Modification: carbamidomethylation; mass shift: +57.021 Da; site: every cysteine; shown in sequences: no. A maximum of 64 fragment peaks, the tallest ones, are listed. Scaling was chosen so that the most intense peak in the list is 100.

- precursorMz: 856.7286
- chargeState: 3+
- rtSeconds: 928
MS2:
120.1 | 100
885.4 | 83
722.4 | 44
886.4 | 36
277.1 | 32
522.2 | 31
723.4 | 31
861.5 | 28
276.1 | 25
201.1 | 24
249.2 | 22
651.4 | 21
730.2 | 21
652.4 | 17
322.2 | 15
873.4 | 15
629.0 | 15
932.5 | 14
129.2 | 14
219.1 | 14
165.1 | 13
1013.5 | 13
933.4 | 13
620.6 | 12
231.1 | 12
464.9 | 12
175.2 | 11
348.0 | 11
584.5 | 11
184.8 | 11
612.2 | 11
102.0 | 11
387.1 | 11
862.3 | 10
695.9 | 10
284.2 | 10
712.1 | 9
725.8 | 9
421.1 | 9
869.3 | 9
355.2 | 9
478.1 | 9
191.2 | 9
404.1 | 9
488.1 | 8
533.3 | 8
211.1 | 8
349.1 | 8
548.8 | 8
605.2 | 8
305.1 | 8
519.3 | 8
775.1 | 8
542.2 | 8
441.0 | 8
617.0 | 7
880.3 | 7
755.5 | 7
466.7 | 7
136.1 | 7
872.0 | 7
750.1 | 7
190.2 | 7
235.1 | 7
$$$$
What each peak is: 175.2 (y1 +R) | 322.2 (y2 +F) | 421.1 (y3 +V) | 211.1 (y3^2) | 522.2 (y4 +T) | 651.4 (y5 +E) | 722.4 (y6 +A) | 885.4 (y7 +Y) | 1013.5 (y8 +Q) | 129.2 (b2^2 +KQ) | 730.2 (b6) | 861.5 (b7 +M) | 932.5 (b8 +A) | 466.7 (b8^2) | 605.2 (b10^2 +FE) | 305.1 (y2-NH3) | 355.2 (b3-NH3) | 612.2 (b5-NH3) | 695.9 (b12-H2O^2) | 120.1 (immonium F) | 136.1 (immonium Y) | 886.4 (y7+i)
Best candidate: KQDQETMAFEAEFQYAETVFR (99%)
Precursor mass error: +0.0 ppm; Explained intensity: 51%; Bonds covered: 13 of 20; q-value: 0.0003; Stretches of unproven order: K1-Q2, D3-T6, F9-E10, A11-F13

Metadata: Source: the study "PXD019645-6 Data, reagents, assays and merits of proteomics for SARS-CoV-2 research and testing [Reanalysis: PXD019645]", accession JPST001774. Cell line lysates digested to peptides, analysed on an Orbitrap Fusion Lumos; includes stable isotope labelled and PRM assays; these runs are reprocessed search results. Proteins were digested with trypsin. Spectra from Orbitrap Fusion Lumos. Fragment m/z values are accurate only to about 0.5.